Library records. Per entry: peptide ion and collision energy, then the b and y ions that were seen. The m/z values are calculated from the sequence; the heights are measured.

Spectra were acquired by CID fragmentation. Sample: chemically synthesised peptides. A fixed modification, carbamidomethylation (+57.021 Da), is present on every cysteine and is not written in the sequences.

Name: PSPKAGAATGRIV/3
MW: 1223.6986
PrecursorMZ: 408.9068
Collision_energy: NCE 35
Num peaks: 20
185.0921 15 b2
273.1739 5 y5(2+)
305.1714 3 b7(2+)
308.6925 2 y6(2+)
340.6899 4 b8(2+)
387.2714 1 y3
391.2138 3 b9(2+)
444.2929 11 y4
472.2878 7 y10(2+)
481.2769 1 b5
497.7751 1 b11(2+)
520.8142 100 y11(2+)
545.3406 14 y5
554.3171 2 b12(2+)
564.3302 25 y12(2+)
609.3355 2 b7
616.3777 5 y6
680.3726 2 b8
744.4363 2 y8
815.4734 5 y9

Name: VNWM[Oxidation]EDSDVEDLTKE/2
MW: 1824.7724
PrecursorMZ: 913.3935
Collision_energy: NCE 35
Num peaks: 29
276.1554 7 y2
377.2031 12 y3
400.1979 2 b3
417.2162 2 y7(2+)
490.2871 17 y4
547.2333 10 b4
605.3141 27 y5
640.2805 5 y11(2+)
676.2759 10 b5
713.7982 7 y12(2+)
734.3567 37 y6
791.3029 22 b6
806.8378 100 y13(2+)
833.4251 27 y7
839.8669 49 b14(2+)
863.8593 39 y14(2+)
878.3349 10 b7
948.4520 7 y8
993.3618 10 b8
1035.4840 29 y9
1092.4303 22 b9
1150.5110 27 y10
1221.4729 15 b10
1279.5536 27 y11
1336.4998 15 b11
1426.5890 22 y12
1449.5839 20 b12
1550.6315 22 b13
1612.6683 5 y13

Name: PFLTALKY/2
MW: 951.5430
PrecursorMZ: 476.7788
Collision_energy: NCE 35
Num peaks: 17
182.0812 62 y1
245.1284 45 b2
298.1761 3 y5(2+)
310.1761 20 y2
354.7182 3 y6(2+)
358.2125 18 b3
386.2418 16 b7(2+)
423.2602 14 y3
428.2524 3 y7(2+)
459.2602 89 b4
494.2973 13 y4
530.2973 16 b5
595.3450 41 y5
643.3813 100 b6
708.4291 81 y6
771.4763 48 b7
855.4974 14 y7

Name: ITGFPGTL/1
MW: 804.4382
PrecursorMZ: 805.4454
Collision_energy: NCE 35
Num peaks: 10
233.1496 1 y2
272.1605 3 b3
387.2238 100 y4
419.2289 2 b4
516.2817 2 b5
534.2922 5 y5
573.3031 5 b6
591.3137 5 y6
674.3508 14 b7
692.3614 3 y7

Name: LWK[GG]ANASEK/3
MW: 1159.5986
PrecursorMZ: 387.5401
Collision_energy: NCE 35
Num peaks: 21
147.1128 4 y1
217.6159 4 y4(2+)
271.6579 26 b3(2+)
274.6374 13 y5(2+)
276.1554 3 y2
300.1707 40 b2
307.1765 23 b4(2+)
310.1559 3 y6(2+)
363.1874 75 y3
364.1979 23 b5(2+)
399.7165 6 b6(2+)
431.2249 100 y7(2+)
434.2245 48 y4
443.2325 1 b7(2+)
507.7538 5 b8(2+)
524.2645 79 y8(2+)
542.3085 4 b3
548.2675 26 y5
613.3456 10 b4
619.3046 9 y6
727.3886 1 b5

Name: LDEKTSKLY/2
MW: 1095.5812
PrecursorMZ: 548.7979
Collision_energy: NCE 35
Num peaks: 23
182.0812 39 y1
229.1183 16 b2
243.6316 15 b4(2+)
294.1554 1 b5(2+)
295.1652 16 y2
337.6714 2 b6(2+)
358.1609 8 b3
370.2211 3 y6(2+)
401.7189 5 b7(2+)
423.2602 4 y3
434.7424 77 y7(2+)
458.2609 100 b8(2+)
486.2558 5 b4
492.2558 23 y8(2+)
510.2922 9 y4
587.3035 6 b5
611.3399 25 y5
674.3356 6 b6
739.4349 12 y6
802.4305 34 b7
868.4775 13 y7
915.5146 49 b8
983.5044 4 y8

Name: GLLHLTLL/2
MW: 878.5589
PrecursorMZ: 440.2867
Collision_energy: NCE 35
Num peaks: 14
132.1019 17 y1
171.1128 2 b2
245.1860 22 y2
318.1974 1 b6(2+)
346.2336 2 y3
374.7394 21 b7(2+)
411.7760 2 y7(2+)
421.2558 4 b4
459.3177 2 y4
534.3398 6 b5
596.3766 2 y5
635.3875 35 b6
709.4607 7 y6
748.4716 100 b7

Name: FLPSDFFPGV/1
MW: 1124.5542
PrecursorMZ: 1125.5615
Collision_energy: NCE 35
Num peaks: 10
419.2289 10 y4
560.2715 5 b5
566.2973 8 y5
681.3243 1 y6
707.3399 17 b6
854.4083 100 b7
865.4091 52 y8
951.4611 6 b8
978.4931 1 y9
1008.4825 36 b9

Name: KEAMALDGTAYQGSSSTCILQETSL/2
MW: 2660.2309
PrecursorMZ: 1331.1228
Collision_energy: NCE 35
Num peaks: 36
449.2242 1 y4
460.2224 6 b4
531.2595 14 b5
577.2828 21 y5
644.3436 38 b6
690.3668 21 y6
712.3297 1 b14(2+)
755.8458 4 b15(2+)
759.3705 69 b7
799.3618 2 b16(2+)
803.4509 8 y7
816.3920 9 b8
917.4397 41 b9
929.9009 4 b18(2+)
963.4816 13 y8
986.4430 9 b19(2+)
988.4768 58 b10
1042.9850 7 b20(2+)
1064.5293 21 y9
1107.0143 11 b21(2+)
1151.5402 88 b11
1238.5933 19 y11
1265.5754 20 b24(2+)
1279.5988 100 b12
1336.6201 5 b13
1382.6467 34 y13
1423.6522 28 b14
1510.6842 58 b15
1597.7163 13 b16
1673.7687 26 y15
1698.7639 18 b17
1744.8058 12 y16
1845.8535 4 y17
1858.7946 6 b18
1902.8750 19 y18
1971.8787 18 b19